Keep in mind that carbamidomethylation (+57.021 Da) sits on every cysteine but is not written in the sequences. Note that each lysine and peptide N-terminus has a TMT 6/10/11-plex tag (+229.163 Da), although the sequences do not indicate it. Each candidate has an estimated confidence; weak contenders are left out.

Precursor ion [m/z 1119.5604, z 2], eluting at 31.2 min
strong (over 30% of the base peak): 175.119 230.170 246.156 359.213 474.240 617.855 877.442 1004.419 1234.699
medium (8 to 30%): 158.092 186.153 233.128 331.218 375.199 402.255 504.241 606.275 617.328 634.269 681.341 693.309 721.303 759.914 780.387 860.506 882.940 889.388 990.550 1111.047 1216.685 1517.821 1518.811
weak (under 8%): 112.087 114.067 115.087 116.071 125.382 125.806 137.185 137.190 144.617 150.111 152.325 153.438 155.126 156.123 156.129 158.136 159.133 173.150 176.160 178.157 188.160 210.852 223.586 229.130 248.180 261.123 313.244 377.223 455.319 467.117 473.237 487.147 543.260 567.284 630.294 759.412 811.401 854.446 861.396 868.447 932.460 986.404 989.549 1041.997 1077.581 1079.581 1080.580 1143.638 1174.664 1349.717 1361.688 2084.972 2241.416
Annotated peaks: y1 (175.12); y2 (246.16); y3 (375.20); y4 (504.24); y5 (617.33); y6 (780.39); y7 (877.44); y8 (1234.70); y8++ (617.86); y9 (1349.72); y11 (1517.82); y11++ (759.41); y13++ (882.94); b1 (359.21); b2 (474.24); b3 (634.27); b4 (721.30); b6 (889.39); b7 (1004.42); b8 (1361.69); b8++ (681.34); b10++ (811.40); b12++ (932.46); y1-NH3 (158.09); y2-NH3 (229.13); y8-H2O (1216.69); b7-H2O (986.40); a1 (331.22); a3 (606.28); a4 (693.31); a6 (861.40); p-NH3++ (1111.05); internal-PY-CO (233.13); internal-PY (261.12); internal-KP (455.32); imm. R-NH3 (112.09); cleaved tag (230.17)
Hits:
* EDCSPADKPYIEEAR	0.99
Modifications: only the fixed ones
Calculated monoisotopic mass: 2237.1040 Da
Precursor mass error: +1.0 ppm
Explained intensity: 82%
Cleavages seen: 13 of 14
Protein's organism: Mus musculus
Measured neutral mass: 2237.106 Da

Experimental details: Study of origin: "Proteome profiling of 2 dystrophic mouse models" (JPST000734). Material from Mus musculus was analysed. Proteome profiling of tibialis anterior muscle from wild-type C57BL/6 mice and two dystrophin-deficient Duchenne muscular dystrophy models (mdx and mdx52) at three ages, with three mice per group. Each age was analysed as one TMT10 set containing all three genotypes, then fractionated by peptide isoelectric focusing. Sample details: strain: C57BL/6 background; material: tibialis anterior muscle; health: mixed: healthy and Duchenne muscular dystrophy models; time: 80 weeks of age; multiplexed genotypes: wild type, mdx, mdx52 (3 mice each); fraction: IEF fraction 23. Proteolysis was carried out with trypsin. How were the spectra acquired? On Q Exactive, using HCD.